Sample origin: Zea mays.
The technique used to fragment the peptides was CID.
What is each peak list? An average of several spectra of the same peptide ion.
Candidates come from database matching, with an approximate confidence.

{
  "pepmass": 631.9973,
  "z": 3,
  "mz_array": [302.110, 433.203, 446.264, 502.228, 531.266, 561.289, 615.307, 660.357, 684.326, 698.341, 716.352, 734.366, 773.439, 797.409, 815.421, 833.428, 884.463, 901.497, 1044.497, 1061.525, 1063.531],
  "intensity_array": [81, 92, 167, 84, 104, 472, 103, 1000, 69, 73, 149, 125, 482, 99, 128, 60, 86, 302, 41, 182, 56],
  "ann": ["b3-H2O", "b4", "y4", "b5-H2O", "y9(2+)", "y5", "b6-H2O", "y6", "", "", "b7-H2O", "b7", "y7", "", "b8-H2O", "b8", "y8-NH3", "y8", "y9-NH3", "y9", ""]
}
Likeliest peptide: TSMISLTVC(cam)QIVDTAVR
Confidence in the match: 99%
Lower-ranked matches: -
Matched intensity: 92% | Cleavages seen: 8 of 16 | Order taken from the database: T1-I4, S5-T7, T14-R17